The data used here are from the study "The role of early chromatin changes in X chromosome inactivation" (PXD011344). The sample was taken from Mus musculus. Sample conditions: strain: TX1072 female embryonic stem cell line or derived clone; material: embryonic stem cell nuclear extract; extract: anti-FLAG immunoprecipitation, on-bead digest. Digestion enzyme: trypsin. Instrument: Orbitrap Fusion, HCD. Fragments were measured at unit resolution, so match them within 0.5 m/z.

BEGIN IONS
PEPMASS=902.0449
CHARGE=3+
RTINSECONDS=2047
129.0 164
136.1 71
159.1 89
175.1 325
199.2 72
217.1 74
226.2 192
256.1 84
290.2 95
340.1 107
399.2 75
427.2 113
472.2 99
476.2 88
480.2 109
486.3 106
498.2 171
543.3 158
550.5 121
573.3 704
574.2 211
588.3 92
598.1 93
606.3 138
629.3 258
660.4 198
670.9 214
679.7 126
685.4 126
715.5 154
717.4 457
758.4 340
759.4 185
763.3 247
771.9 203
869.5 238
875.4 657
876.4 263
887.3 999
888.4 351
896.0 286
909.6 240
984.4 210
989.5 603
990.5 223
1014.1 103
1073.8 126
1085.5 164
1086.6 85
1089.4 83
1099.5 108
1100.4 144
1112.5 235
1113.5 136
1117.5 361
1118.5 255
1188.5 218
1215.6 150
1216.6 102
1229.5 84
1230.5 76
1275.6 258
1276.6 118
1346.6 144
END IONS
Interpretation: DSHSAMEEPTGSEASAQNGTGSPWDR
Reliability: almost certain
Molecular formula: C108H162N34O46S | Monoisotopic mass: 2703.1103 Da | Mass error: +0.9 ppm | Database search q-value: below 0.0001 | Precursor neutral mass: 2703.113 Da | Order not fixed by the main ion series: D1-H3, G11-S12, G19-T20
What each peak is: y1 = 175.1, y2 = 290.2, y3 = 476.2, y4 = 573.3, y5 = 660.4, y6 = 717.4, y8 = 875.4, y9 = 989.5, y10 = 1117.5, y11 = 1188.5, y12 = 1275.6, y13 = 1346.6, y18++ = 909.6, b3 = 340.1, b4 = 427.2, b5 = 498.2, b6 = 629.3, b7 = 758.4, b8 = 887.3, b9 = 984.4, b10 = 1085.5, b10++ = 543.3, b12 = 1229.5, b13++ = 679.7, b14++ = 715.5, y10-H2O = 1099.5, b5-H2O = 480.2, b13-H2O++ = 670.9, b21-H2O++ = 1014.1, a4 = 399.2, immonium W = 159.1, y4 M+1 = 574.2, b7 M+1 = 759.4, y8 M+1 = 876.4, b8 M+1 = 888.4, y9 M+1 = 990.5, b10 M+1 = 1086.6, y10 M+1 = 1118.5, b12 M+1 = 1230.5, y12 M+1 = 1276.6